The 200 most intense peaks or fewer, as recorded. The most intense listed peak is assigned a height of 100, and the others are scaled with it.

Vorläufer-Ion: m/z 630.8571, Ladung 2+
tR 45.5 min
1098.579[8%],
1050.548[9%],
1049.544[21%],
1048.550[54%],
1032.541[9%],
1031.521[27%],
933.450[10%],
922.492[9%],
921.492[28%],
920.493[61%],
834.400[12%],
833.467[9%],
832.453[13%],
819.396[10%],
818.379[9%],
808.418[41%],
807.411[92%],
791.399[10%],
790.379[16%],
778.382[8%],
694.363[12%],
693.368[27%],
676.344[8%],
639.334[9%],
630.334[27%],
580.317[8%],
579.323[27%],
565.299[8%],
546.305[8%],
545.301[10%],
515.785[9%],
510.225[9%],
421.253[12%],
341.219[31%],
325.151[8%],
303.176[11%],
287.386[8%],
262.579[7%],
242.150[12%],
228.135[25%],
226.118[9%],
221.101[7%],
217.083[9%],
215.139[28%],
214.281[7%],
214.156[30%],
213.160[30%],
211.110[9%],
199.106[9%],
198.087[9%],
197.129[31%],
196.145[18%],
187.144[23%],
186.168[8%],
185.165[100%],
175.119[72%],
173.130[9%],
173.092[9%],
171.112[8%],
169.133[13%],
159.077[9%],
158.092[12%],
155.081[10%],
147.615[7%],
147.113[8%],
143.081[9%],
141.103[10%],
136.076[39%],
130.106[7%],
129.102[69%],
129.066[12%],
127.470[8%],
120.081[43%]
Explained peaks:
mz,ion
175.119,y1
421.253,y3
579.323,y5
693.368,y6
807.411,y7
920.493,y8
1048.550,y9
213.160,b2
341.219,b3
158.092,y1-NH3
676.344,y6-NH3
790.379,y7-NH3
1031.521,y9-NH3
185.165,a2
159.077,int GT
214.156,int QI-CO
228.135,int VQ
242.150,int QI
120.081,Imm-F
186.168,a2 isotope
808.418,y7 isotope
921.492,y8 isotope
922.492,y8 2nd isotope
ID: LVQINNGTFVR (99%)
Chemical formula: C56H93N17O16; Calculated mass: 1259.6986 Da; Precursor error: +0.8 ppm; Share of listed intensity explained: 55%; Bond coverage: 7 of 10; From protein: 60S ribosomal protein L7 (AFUA_4G03880, Q4W9S6); Protein positions: 162-172; Stretches of unproven order: L1-V2, G7-T8, F9-V10

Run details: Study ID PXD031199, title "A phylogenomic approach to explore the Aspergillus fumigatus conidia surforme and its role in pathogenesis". Sample details: material: conidial surface peptides (trypsin shaving); medium: potato dextrose agar. The proteins had been digested by trypsin. The data come from Q Exactive HF.